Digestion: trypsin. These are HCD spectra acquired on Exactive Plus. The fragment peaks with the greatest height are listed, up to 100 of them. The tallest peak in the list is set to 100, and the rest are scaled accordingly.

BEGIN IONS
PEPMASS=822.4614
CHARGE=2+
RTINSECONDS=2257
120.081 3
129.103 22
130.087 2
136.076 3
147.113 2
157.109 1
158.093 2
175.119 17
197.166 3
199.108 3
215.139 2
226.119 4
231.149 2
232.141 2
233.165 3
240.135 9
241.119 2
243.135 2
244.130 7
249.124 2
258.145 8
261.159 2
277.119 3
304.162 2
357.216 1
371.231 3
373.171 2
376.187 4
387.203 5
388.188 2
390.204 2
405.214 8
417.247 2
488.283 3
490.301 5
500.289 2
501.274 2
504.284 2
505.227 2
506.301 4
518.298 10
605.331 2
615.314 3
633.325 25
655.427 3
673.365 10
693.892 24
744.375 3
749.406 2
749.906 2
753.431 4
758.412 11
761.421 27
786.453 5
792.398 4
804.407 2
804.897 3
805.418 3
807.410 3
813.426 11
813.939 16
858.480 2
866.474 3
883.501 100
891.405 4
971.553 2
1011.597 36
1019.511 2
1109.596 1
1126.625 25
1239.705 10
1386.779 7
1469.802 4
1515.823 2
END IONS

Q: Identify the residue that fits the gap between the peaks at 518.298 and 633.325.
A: The gap comes to 115.027. The residue that fits is aspartate (D), residue mass 115.027.

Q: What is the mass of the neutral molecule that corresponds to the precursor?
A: Multiplying (m/z − 1.00728) by 2 gives a neutral mass of 1642.908 Da.

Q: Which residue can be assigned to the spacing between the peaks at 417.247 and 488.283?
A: Observed difference: 71.036. Matching residue: alanine (A). Residue mass: 71.037.

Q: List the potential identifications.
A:
1. KEFLDKPIGQAIER | high, 99%

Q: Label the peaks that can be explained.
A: y8 = 883.501; y9 = 1011.597; b6 = 761.421; b5 = 633.325; y10 = 1126.625; y12 2+ = 693.892; y1 = 175.119; y13 2+ = 758.412; y6 = 673.365; b4 = 518.298; y11 = 1239.705; b2-H2O = 240.135; b3 = 405.214; b2 = 258.145; int(DK) = 244.130; y12 = 1386.779; a4 = 490.301; b3-H2O = 387.203; y7 = 786.453; b13 = 1469.802; y9 2+ = 506.301; int(FLD) = 376.187; imm. F = 120.081; b5-H2O = 615.314; y4 = 488.283; int(EF) = 277.119; int(FL-CO) = 233.165; y8-NH3 = 866.474; int(IE-CO) = 215.139; y2 = 304.162; y13 = 1515.823; y13-NH3 2+ = 749.906; b3-NH3 = 388.188; b4-H2O = 500.289; int(IE) = 243.135; int(FL) = 261.159; y13-H2O 2+ = 749.406; b8 = 971.553; b11-H2O 2+ = 605.331; int(EFLD) = 505.227; int(FLDK) = 504.284; y3 = 417.247; int(EF-CO) = 249.124; int(EFL) = 390.204; b4-NH3 = 501.274; b2-NH3 = 241.119; y1-NH3 = 158.093; b7 = 858.480; y1-H2O = 157.109; y10-NH3 = 1109.596; int(LDK) = 357.216

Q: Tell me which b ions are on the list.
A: b2, b3, b4, b5, b6, b7, b8 and b13.